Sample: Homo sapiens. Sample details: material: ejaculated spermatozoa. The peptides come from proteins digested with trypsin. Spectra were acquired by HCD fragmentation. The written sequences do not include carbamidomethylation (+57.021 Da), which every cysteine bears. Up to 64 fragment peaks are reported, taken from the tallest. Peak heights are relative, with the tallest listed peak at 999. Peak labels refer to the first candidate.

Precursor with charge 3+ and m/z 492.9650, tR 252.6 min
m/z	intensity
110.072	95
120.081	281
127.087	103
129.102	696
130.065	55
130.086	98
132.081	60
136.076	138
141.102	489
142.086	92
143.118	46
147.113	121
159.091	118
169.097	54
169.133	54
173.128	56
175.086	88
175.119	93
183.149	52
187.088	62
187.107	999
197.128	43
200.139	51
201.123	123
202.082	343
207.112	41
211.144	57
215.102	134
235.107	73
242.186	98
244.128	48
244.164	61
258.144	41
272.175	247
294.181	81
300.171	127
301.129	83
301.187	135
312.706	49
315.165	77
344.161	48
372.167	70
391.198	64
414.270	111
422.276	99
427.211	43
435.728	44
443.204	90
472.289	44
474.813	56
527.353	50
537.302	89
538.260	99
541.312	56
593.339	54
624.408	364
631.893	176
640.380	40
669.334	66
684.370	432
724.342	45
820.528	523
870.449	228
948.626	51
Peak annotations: 147.113 is y(1), 244.164 is y(2), 301.187 is y(3), 414.270 is y(4), 527.353 is y(5), 624.408 is y(6), 312.706 is y(6)++, 820.528 is y(8), 948.626 is y(9), 474.813 is y(9)++, 631.893 is y(12)++, 215.102 is b(2), 129.102 is y(1)-H2O, 130.086 is y(1)-NH3, 187.107 is a(2), 294.181 is internal PVP, 315.165 is internal SNL, 422.276 is internal KPVP
Peptide candidates:
1. N(deam)VSNLKPVPLIGPK (0.99)
Modifications: deamidation on N1
Formula: C68H117N17O19
Monoisotopic mass: 1475.8712 Da
Cleavages seen: 9 of 13
Protein match: Saccharopine dehydrogenase-like oxidoreductase (SCCPDH, Q8NBX0)
Protein's organism: Homo sapiens
Observed mass: 1475.873 Da
Stretches of unproven order: N1-V2, S3-L5, P7-V8